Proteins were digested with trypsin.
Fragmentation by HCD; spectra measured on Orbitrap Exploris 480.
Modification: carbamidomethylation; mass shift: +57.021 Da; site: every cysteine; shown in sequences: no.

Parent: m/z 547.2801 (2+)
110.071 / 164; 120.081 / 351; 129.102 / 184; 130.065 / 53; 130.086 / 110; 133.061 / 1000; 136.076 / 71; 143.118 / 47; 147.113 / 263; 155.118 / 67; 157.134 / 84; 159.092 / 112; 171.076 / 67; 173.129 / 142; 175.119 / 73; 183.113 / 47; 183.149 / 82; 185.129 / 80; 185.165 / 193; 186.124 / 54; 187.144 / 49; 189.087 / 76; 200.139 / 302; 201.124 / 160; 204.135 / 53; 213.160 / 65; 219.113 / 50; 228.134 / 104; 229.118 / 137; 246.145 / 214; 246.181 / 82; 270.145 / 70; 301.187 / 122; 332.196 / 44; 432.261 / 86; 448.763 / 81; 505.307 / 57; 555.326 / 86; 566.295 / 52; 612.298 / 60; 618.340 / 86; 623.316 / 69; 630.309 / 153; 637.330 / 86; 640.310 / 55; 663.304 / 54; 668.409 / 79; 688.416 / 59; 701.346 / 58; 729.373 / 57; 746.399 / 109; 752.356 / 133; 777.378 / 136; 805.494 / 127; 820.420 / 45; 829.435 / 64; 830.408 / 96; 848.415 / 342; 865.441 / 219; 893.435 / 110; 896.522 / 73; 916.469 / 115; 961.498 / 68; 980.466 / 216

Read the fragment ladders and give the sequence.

The precursor sits at m/z 547.2801 with charge 2+, so the neutral mass is 1092.546 Da.

From a start of water plus a proton (19.018), the y ions read from the C-terminal end:
y1 147.113: +128.095 = K
y2 246.181: +99.068 = V
y3 432.261: +186.080 = W
y4 618.340: +186.079 = W
y5 746.399: +128.059 = Q
y6 893.435: +147.036 = M(+15.99)
y7 980.466: +87.031 = S
Interval from the last y ion to the full peptide (MH+): 113.09 = L/I

This spectrum was matched to LSM[Oxidation]QWWVK, which has a computed mass of 1092.543 Da. The steps do not tell L from I, so the letters chosen there are not shown by the ladders.

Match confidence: firm, 99%
Peak identities:
147.113  y1
246.181  y2
432.261  y3
618.340  y4
746.399  y5
893.435  y6
980.466  y7
201.124  b2
129.102  y1-H2O
130.086  y1-NH3
729.373  y5-NH3
829.435  y6-CH4SO
916.469  y7-CH4SO
183.113  b2-H2O
173.129  a2
159.092  W immonium